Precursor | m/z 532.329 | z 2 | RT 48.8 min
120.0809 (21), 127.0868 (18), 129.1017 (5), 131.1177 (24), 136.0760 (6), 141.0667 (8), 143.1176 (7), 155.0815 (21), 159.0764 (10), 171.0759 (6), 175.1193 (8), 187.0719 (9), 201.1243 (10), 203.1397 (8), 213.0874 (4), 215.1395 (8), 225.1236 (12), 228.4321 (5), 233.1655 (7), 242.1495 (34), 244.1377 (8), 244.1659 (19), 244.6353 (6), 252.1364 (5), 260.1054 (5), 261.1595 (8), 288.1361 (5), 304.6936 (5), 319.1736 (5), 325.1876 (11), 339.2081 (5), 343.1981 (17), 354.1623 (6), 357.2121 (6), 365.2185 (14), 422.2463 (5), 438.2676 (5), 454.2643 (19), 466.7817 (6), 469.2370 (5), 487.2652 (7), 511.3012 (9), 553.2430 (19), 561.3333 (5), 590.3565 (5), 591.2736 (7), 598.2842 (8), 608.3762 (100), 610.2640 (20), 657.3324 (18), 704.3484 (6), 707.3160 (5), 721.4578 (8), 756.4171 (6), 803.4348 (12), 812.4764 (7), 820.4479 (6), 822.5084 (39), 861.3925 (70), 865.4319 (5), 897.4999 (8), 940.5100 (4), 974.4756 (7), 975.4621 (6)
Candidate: LQTLPPGLPK [probable]
PTMs: none | Formula: C50H86N12O13 | Calculated mass: 1062.6437 Da | Bond coverage: 4 of 9 | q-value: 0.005 | Neutral mass: 1062.643 Da | Stretches of unproven order: L1-Q2, P5-L8, P9-K10
Peak assignments:
120.0809 21 ?
127.0868 18 ?
129.1017 5 y1-H2O
131.1177 24 ?
136.0760 6 ?
141.0667 8 ?
143.1176 7 ?
155.0815 21 ?
159.0764 10 ?
171.0759 6 ?
175.1193 8 ?
187.0719 9 ?
201.1243 10 ?
203.1397 8 ?
213.0874 4 ?
215.1395 8 ?
225.1236 12 b2-NH3
228.4321 5 ?
233.1655 7 ?
242.1495 34 b2
244.1377 8 ?
244.1659 19 y2
244.6353 6 ?
252.1364 5 internal PPG
260.1054 5 ?
261.1595 8 ?
288.1361 5 ?
304.6936 5 y6(2+)
319.1736 5 ?
325.1876 11 b3-H2O
339.2081 5 ?
343.1981 17 b3
354.1623 6 ?
357.2121 6 ?
365.2185 14 internal LPPG
422.2463 5 ?
438.2676 5 b4-H2O
454.2643 19 ?
466.7817 6 y9-H2O(2+)
469.2370 5 ?
487.2652 7 ?
511.3012 9 ?
553.2430 19 ?
561.3333 5 ?
590.3565 5 ?
591.2736 7 ?
598.2842 8 ?
608.3762 100 y6
610.2640 20 ?
657.3324 18 ?
704.3484 6 ?
707.3160 5 ?
721.4578 8 y7
756.4171 6 ?
803.4348 12 ?
812.4764 7 ?
820.4479 6 ?
822.5084 39 y8
861.3925 70 ?
865.4319 5 ?
897.4999 8 ?
940.5100 4 ?
974.4756 7 ?
975.4621 6 ?

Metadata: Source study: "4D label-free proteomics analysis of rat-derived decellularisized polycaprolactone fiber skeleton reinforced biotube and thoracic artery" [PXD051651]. Source organism: Rattus norvegicus. Recorded for this sample: material: decellularized polycaprolactone fiber reinforced biotube. Digestion: trypsin. MS instrument: Orbitrap Fusion | fragmentation: HCD.